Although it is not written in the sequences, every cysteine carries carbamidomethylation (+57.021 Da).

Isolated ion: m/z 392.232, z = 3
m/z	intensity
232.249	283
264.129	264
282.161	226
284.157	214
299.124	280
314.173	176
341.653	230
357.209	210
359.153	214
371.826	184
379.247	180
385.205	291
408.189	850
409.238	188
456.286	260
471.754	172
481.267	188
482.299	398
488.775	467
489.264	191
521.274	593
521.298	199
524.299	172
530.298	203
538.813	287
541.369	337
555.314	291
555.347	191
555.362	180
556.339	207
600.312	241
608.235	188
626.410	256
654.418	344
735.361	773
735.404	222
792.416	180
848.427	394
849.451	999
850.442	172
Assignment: VVKLDVLCTK (confidence 0.99)
Calculated monoisotopic mass: 1173.6791 Da | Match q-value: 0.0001 | Neutral mass: 1173.674 Da | Stretches of unproven order: K3-L4, C8-K10
Explained peaks:
232.249	283	?
264.129	264	?
282.161	226	?
284.157	214	?
299.124	280	?
314.173	176	?
341.653	230	?
357.209	210	int KLD
359.153	214	?
371.826	184	?
379.247	180	?
385.205	291	?
408.189	850	y3
409.238	188	?
456.286	260	?
471.754	172	?
481.267	188	?
482.299	398	?
488.775	467	y8++
489.264	191	?
521.274	593	y4
521.298	199	?
524.299	172	?
530.298	203	?
538.813	287	?
541.369	337	?
555.314	291	?
555.347	191	b5
555.362	180	?
556.339	207	?
600.312	241	?
608.235	188	?
626.410	256	?
654.418	344	b6
735.361	773	y6
735.404	222	?
792.416	180	?
848.427	394	?
849.451	999	?
850.442	172	?

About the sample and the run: Source species: Homo sapiens. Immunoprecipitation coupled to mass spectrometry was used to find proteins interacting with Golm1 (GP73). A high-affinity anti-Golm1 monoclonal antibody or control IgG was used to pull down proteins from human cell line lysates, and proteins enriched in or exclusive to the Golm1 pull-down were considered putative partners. Conditions of this sample: strain: HIEC-6; treatment: anti-Golm1 (GP73) antibody pull-down; extract: immunoprecipitation. The peptides come from proteins digested with trypsin. The mass spectrometer was Bruker Daltonics timsTOF series.